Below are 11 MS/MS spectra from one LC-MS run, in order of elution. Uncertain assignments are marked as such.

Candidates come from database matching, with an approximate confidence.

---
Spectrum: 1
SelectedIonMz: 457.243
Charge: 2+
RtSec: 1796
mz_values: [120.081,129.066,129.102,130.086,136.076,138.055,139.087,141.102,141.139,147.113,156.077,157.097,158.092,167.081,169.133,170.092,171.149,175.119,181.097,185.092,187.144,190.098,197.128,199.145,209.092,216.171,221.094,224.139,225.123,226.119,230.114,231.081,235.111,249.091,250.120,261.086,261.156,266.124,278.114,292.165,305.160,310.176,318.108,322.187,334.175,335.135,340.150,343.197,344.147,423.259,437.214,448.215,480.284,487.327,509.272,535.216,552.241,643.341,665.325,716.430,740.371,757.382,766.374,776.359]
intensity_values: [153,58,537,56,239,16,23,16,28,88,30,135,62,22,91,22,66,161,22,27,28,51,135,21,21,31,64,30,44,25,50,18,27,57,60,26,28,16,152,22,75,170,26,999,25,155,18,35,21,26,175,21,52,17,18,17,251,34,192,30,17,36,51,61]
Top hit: GVNYGIYK
Confidence in the match: fairly high, 95%
Ion assignments:
- 129.102: a2
- 136.076: Imm-Y
- 310.176: y2
- 335.135: internal NYG
- 157.097: b2
- 147.113: y1
- 130.086: y1-NH3
- 480.284: y4
- 757.382: y6
- 643.341: y5
- 423.259: y3
- 334.175: internal YGI
- 139.087: b2-H2O
- 292.165: y2-H2O
- 448.215: internal NYGI

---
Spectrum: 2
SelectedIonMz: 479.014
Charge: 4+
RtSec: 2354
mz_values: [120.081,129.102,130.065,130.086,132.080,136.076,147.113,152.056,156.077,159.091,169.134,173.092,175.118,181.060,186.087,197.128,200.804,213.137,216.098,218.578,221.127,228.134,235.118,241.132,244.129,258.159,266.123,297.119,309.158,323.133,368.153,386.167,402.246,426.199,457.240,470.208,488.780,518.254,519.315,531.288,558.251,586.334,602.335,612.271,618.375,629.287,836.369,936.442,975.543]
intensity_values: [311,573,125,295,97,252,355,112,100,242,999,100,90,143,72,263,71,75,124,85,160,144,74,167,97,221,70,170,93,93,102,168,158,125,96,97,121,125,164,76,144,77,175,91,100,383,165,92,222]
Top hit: DKEGQAIPVGGDKVTASIK
Confidence in the match: fairly high, 90%
Ion assignments:
- 129.102: y1-H2O
- 629.287: b6
- 147.113: y1
- 130.086: y1-NH3
- 975.543: y10
- 386.167: internal EGQA
- 519.315: y5
- 558.251: b5
- 426.199: internal PVGGD
- 518.254: b11-NH3^2+
- 618.375: y6
- 244.129: b2
- 586.334: y12^2+

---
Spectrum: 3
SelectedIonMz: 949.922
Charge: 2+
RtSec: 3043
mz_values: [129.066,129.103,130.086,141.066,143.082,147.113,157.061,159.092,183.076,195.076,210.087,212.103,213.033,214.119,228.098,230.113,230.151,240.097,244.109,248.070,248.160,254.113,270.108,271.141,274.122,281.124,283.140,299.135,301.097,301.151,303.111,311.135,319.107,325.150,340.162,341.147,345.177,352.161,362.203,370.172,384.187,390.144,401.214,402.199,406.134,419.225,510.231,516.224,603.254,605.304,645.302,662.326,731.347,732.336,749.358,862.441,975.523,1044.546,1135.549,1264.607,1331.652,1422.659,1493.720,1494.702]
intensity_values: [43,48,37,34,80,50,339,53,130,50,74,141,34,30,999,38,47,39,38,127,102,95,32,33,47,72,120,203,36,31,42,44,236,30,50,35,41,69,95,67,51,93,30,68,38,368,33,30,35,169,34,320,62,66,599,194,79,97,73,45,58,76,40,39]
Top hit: no reliable match

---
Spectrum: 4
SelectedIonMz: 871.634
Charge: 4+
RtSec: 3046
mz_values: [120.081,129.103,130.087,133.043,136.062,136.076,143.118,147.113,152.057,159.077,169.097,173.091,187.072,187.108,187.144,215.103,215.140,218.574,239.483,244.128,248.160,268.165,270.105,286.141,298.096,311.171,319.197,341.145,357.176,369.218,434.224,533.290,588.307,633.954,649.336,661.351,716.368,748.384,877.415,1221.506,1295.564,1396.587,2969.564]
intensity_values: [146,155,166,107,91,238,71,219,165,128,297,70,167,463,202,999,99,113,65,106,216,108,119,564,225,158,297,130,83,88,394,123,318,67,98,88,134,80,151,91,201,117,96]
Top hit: VDAATLTAC(+57.02)HNMFTSAVC(+57.02)HTSSEDESQVDATK
Confidence in the match: fairly high, 90%
Ion assignments:
- 215.103: b2
- 286.141: b3
- 187.108: a2
- 434.224: y4
- 319.197: y3
- 298.096: internal C(+57.02)H
- 147.113: y1
- 248.160: y2
- 187.144: internal TL-CO
- 1295.564: y12
- 187.072: internal DA
- 130.087: y1-NH3
- 129.103: y1-H2O
- 120.081: Imm-F
- 159.077: internal SA
- 533.290: y5
- 133.043: Imm-C(cam)
- 244.128: internal AAT
- 215.140: internal TL
- 661.351: y6
- 357.176: b4
- 748.384: y7
- 173.091: internal AT

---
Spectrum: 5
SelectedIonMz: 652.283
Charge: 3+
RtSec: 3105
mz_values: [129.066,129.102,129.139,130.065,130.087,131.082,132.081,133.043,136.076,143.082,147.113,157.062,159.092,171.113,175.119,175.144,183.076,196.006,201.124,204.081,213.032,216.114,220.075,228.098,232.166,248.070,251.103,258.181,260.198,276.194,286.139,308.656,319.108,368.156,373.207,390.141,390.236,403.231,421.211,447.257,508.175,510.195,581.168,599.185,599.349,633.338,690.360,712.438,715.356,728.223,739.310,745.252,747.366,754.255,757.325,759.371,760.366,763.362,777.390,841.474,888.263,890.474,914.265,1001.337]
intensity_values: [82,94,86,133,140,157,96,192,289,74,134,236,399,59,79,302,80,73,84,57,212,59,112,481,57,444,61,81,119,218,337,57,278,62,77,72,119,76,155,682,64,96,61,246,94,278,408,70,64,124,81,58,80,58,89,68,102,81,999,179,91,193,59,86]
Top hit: no reliable match

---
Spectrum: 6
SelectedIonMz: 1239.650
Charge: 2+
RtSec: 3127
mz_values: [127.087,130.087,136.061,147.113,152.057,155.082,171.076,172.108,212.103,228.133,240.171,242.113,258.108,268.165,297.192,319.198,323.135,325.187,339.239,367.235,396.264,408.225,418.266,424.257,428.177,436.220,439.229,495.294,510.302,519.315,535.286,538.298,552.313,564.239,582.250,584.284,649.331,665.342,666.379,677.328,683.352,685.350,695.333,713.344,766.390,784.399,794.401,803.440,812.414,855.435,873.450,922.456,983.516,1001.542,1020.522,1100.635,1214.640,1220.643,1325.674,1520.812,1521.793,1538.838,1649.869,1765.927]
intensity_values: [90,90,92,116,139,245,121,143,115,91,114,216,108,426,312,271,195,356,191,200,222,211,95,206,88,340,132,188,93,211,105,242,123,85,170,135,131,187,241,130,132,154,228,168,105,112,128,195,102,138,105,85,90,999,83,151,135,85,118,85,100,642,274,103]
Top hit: STAEGPGLVQPVQNVPTHFTVTAK
Confidence in the match: fairly high, 90%
Ion assignments:
- 1001.542: y9
- 1538.838: y14
- 268.165: internal PGL
- 325.187: internal VQP
- 1649.869: y15-NH3
- 319.198: y3
- 155.082: internal GP
- 538.298: internal PVQNV
- 666.379: y6
- 695.333: b8-H2O
- 242.113: b3-H2O
- 519.315: y5
- 424.257: internal VQPV
- 367.235: internal PGLV
- 803.440: y7
- 495.294: internal PGLVQ
- 582.250: b7-H2O
- 713.344: b8
- 685.350: a8
- 584.284: internal PTHFT
- 1214.640: y11
- 683.352: internal PTHFTV
- 439.229: internal PVQN
- 794.401: b9-H2O
- 171.076: b2-H2O
- 1325.674: y12-NH3
- 147.113: y1
- 212.103: internal GPG
- 258.108: internal AEG
- 812.414: b9
- 1521.793: y14-NH3
- 418.266: y4
- 228.133: internal VQ
- 127.087: internal GP-CO
- 983.516: y9-H2O
- 130.087: y1-NH3
- 428.177: b5-H2O
- 922.456: b10-H2O
- 1520.812: y14-H2O

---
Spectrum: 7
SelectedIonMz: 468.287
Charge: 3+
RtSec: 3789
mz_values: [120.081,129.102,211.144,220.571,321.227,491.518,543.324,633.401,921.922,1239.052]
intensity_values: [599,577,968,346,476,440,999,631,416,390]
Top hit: KPLGFINPLLYK
Confidence in the match: low, 60%
Ion assignments:
- 543.324: b5
- 211.144: internal PL
- 633.401: y5
- 120.081: Imm-F
- 129.102: y1-H2O
- 321.227: b3-H2O

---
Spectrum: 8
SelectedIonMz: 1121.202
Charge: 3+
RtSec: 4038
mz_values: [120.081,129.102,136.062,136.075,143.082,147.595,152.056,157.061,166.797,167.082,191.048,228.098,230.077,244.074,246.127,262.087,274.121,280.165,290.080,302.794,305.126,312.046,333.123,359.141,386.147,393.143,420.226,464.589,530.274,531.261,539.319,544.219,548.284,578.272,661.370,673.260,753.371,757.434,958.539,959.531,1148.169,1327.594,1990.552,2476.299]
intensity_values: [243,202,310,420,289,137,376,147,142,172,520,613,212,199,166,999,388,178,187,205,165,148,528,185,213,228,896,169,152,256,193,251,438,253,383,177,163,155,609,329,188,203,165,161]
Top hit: unassigned

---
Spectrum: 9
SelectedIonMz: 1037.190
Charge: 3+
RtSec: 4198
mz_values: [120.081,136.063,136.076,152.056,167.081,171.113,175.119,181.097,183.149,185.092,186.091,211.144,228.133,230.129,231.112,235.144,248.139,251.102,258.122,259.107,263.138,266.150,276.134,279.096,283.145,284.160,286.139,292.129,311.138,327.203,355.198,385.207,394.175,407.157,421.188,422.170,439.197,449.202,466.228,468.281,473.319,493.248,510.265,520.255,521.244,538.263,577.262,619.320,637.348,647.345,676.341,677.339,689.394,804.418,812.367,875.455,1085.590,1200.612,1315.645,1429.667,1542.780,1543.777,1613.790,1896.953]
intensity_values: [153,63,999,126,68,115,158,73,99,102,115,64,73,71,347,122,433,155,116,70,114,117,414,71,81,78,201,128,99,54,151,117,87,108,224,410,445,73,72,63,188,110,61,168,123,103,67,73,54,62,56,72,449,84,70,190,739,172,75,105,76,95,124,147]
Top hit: QFYVVGLDYQPSVALNDDPIADSEGLKR
Confidence in the match: high, 99%
Ion assignments:
- 136.076: Imm-Y
- 1085.590: y10
- 689.394: y6
- 439.197: b3
- 248.139: a2
- 276.134: b2
- 422.170: b3-NH3
- 421.188: b3-H2O
- 286.139: internal GLD
- 875.455: y8
- 473.319: y4
- 1200.612: y11
- 520.255: b4-H2O
- 175.119: y1
- 251.102: internal DY-CO
- 120.081: Imm-F
- 355.198: internal PSVA
- 1896.953: y18
- 292.129: internal YQ
- 1613.790: y15
- 521.244: b4-NH3
- 235.144: internal YV-CO
- 266.150: internal PSV-H2O
- 385.207: internal VGLD
- 258.122: b2-H2O
- 171.113: internal GL
- 263.138: internal YV
- 407.157: internal DYQ
- 1429.667: y13
- 538.263: b4
- 185.092: internal PS
- 311.138: internal FY
- 183.149: internal PI-CO
- 1543.777: y14 isotope
- 804.418: y7
- 283.145: internal FY-CO
- 284.160: internal PSV
- 1542.780: y14
- 1315.645: y12
- 228.133: internal LN
- 449.202: internal GLDY
- 619.320: b5-H2O
- 279.096: internal DY
- 259.107: b2-NH3
- 167.081: internal PS-H2O
- 211.144: internal PI
- 468.281: internal PSVAL
- 510.265: a4
- 676.341: b6-H2O

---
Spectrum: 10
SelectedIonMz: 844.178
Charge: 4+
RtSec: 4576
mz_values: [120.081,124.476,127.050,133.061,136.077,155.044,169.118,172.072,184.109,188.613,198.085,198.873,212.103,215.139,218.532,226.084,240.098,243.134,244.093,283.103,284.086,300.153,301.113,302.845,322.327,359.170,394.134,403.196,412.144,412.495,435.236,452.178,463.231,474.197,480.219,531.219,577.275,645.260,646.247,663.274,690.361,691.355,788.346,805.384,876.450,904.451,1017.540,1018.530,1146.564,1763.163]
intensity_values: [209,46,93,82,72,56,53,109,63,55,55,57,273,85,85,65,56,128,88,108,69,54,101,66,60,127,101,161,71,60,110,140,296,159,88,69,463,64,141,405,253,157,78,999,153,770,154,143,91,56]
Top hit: not identified

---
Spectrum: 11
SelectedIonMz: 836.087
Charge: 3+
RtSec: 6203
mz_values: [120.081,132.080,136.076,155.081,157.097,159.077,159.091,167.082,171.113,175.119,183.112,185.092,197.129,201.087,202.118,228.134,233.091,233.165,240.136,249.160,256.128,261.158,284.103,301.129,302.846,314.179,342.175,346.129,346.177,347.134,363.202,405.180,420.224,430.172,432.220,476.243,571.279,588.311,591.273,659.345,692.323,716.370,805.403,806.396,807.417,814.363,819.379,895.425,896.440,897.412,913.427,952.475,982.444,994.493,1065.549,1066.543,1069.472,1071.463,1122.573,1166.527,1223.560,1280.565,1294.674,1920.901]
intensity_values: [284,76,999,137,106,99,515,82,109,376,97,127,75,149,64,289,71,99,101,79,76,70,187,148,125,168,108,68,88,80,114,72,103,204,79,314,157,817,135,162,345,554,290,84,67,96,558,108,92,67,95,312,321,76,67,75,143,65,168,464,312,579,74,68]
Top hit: unassigned

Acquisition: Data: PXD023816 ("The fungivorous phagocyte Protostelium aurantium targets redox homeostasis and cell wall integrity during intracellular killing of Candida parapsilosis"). Species in the dataset: Lodderomyces parapsilosis and Planoprotostelium fungivorum. Experimental condition: material: amoeba trophozoite cytoplasmic granules; medium: 2 mM phosphate buffer with Candida parapsilosis as food; extract: 2% acetic acid extract of membrane pellet, 10 kDa concentrated. The proteins were cleaved with trypsin. Note that the instrument was Q Exactive HF.